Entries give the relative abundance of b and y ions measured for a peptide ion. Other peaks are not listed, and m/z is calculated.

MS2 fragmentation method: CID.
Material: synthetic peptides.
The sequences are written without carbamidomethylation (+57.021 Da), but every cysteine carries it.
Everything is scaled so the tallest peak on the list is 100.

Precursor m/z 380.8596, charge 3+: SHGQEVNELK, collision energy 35
[
113.0527 -- 1 b2²⁺
147.1128 -- 2 y1
195.1234 -- 1 y3²⁺
205.5928 -- 2 b4²⁺
225.0982 -- 1 b2
252.1448 -- 6 y4²⁺
260.1969 -- 3 y2
270.1141 -- 8 b5²⁺
282.1197 -- 1 b3
301.6790 -- 11 y5²⁺
319.6483 -- 77 b6²⁺
366.2003 -- 59 y6²⁺
389.2395 -- 6 y3
410.1783 -- 4 b4
430.2296 -- 1 y7²⁺
441.1910 -- 2 b8²⁺
497.7331 -- 6 b9²⁺
503.2824 -- 100 y4
539.2208 -- 19 b5
602.3508 -- 8 y5
638.2892 -- 2 b6
731.3934 -- 1 y6
752.3322 -- 1 b7
881.3748 -- 1 b8
]

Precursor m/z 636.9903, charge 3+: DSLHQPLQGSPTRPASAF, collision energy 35
[
203.0663 -- 1 b2
227.1082 -- 1 b4²⁺
237.1234 -- 3 y2
316.1503 -- 1 b3
324.1554 -- 3 y3
375.2007 -- 1 y7²⁺
395.1925 -- 3 y4
396.2060 -- 8 b7²⁺
423.7271 -- 30 y8²⁺
453.2092 -- 4 b4
460.2352 -- 22 b8²⁺
467.2431 -- 7 y9²⁺
488.7460 -- 5 b9²⁺
492.2453 -- 9 y5
495.7538 -- 6 y10²⁺
532.2620 -- 68 b10²⁺
559.7831 -- 4 y11²⁺
580.7884 -- 1 b11²⁺
581.2678 -- 11 b5
616.3251 -- 7 y12²⁺
631.3122 -- 1 b12²⁺
648.3464 -- 3 y6
678.3206 -- 2 b6
709.3628 -- 13 b13²⁺
728.8808 -- 3 y14²⁺
749.3940 -- 4 y7
757.8892 -- 2 b14²⁺
791.4046 -- 10 b7
793.4077 -- 11 b15²⁺
797.4102 -- 3 y15²⁺
836.9237 -- 20 b16²⁺
846.4468 -- 56 y8
853.9523 -- 2 y16²⁺
872.4423 -- 100 b17²⁺
897.4683 -- 1 y17²⁺
919.4632 -- 7 b8
933.4789 -- 3 y9
976.4847 -- 3 b9
990.5003 -- 12 y10
1063.5167 -- 9 b10
1118.5588 -- 2 y11
1160.5695 -- 1 b11
1231.6429 -- 1 y12
]

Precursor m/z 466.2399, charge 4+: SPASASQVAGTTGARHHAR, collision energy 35
[
174.0961 -- 1 y4³⁺
175.1190 -- 1 y1
185.0921 -- 3 b2
192.1111 -- 1 y3²⁺
226.1299 -- 1 y5³⁺
246.1561 -- 1 y2
256.1292 -- 2 b3
268.8160 -- 1 y7³⁺
302.4986 -- 1 y8³⁺
336.1812 -- 2 y9³⁺
343.1612 -- 2 b4
355.1883 -- 3 y10³⁺
374.2097 -- 2 y6²⁺
378.8673 -- 21 y11³⁺
383.2150 -- 1 y3
402.7204 -- 9 y7²⁺
411.8902 -- 9 y12³⁺
414.1983 -- 5 b5
453.2443 -- 9 y8²⁺
454.5764 -- 12 y13³⁺
483.5870 -- 6 y14³⁺
493.9148 -- 1 b16³⁺
501.2303 -- 3 b6
503.7681 -- 9 y9²⁺
507.2661 -- 6 y15³⁺
532.2788 -- 100 y10²⁺
536.2767 -- 8 y16³⁺
539.6011 -- 1 b17³⁺
559.9558 -- 28 y17³⁺
563.2802 -- 1 b18³⁺
567.7974 -- 48 y11²⁺
592.3067 -- 3 y18³⁺
617.3316 -- 11 y12²⁺
629.2889 -- 28 b7
671.8391 -- 1 b15²⁺
676.3750 -- 1 y5
681.3609 -- 1 y13²⁺
724.8769 -- 1 y14²⁺
728.3574 -- 18 b8
740.3686 -- 1 b16²⁺
760.3954 -- 1 y15²⁺
799.3945 -- 1 b9
804.4336 -- 1 y7
856.4159 -- 1 b10
]